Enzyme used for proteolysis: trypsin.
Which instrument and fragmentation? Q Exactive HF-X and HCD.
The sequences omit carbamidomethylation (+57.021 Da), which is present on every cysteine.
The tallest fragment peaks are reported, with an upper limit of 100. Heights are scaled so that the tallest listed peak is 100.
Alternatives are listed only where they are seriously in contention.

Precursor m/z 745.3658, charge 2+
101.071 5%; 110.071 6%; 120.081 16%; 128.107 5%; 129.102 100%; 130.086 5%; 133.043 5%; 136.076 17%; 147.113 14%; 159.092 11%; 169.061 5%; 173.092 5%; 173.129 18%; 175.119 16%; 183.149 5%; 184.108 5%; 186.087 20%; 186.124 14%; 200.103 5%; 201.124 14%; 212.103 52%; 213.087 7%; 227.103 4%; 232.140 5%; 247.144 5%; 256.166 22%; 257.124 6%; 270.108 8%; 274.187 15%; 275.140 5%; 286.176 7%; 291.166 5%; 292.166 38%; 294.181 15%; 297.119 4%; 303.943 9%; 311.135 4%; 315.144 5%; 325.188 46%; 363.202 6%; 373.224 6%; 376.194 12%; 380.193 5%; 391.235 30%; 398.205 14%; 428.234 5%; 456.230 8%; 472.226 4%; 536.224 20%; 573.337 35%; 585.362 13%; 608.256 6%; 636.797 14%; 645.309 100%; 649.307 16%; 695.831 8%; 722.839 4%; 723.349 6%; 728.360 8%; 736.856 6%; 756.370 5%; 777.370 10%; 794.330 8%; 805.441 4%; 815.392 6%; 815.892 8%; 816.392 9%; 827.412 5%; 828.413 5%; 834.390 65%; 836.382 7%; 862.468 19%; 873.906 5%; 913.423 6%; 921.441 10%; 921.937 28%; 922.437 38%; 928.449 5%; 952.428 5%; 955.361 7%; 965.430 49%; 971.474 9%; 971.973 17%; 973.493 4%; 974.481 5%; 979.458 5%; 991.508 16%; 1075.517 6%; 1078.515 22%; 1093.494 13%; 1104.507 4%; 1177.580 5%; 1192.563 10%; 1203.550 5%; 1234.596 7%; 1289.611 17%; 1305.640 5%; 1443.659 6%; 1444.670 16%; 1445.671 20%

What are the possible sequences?
VTPNLMGQLCGSGR [very strong, 99%]

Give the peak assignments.
immonium Q (101.071); immonium C(cam) (133.043); a2 (173.129); y1 (175.119); b2 (201.124); y2 (232.140); internal PNL (325.188); y4 (376.194); internal PNLM (456.230); y5 (536.224); y12-NH3(2+) (636.797); y12(2+) (645.309); y6 (649.307); y13(2+) (695.831); precursor-NH3(2+) (736.856); y7 (777.370); y8 (834.390); y9 (965.430); y10 (1078.515); y11 (1192.563); y12 (1289.611)